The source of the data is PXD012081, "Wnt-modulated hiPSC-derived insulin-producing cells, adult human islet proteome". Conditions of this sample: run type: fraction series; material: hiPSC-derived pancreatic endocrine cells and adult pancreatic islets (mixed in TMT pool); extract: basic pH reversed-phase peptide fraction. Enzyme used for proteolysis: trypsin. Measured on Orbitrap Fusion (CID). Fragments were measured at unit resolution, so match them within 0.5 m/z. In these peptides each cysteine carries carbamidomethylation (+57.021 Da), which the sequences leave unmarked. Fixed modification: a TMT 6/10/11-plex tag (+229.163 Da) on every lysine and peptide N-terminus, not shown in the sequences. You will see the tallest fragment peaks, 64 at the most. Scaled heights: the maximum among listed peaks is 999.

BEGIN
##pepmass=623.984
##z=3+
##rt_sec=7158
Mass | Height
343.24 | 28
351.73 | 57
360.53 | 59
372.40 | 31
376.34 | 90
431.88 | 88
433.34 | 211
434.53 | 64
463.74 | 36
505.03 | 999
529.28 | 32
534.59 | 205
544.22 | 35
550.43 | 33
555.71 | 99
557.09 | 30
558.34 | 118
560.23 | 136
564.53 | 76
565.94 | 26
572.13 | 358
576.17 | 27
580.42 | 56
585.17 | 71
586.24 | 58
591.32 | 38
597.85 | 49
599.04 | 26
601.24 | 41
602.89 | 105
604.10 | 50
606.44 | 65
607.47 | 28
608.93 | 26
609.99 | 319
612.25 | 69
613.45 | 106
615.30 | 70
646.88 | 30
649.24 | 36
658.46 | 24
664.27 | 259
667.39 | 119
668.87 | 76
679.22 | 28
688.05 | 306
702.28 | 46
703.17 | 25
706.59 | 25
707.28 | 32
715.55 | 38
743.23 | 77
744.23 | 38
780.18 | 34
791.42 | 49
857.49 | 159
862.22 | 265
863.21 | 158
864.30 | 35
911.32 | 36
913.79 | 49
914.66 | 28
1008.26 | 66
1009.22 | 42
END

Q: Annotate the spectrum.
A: {"y9^2+": 505.03, "b5": 862.22, "b5 isotope": 863.21, "b5^2+": 431.88, "y6": 743.23, "y9": 1008.26, "b4": 702.28, "y9 isotope": 1009.22, "y6 isotope": 744.23, "y8": 911.32, "b1": 343.24, "b4 isotope": 703.17}

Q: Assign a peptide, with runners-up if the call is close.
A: IPDFCPPAPDQIDR (confident, 99%)

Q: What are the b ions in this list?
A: b1, b4 and b5.

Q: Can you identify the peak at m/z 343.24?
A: The signal at m/z 343.24 corresponds to b1, namely the first residue (I), charge 1+.

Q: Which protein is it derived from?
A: Dual specificity protein phosphatase 23 (DUSP23, Q9BVJ7), residues 63 to 76.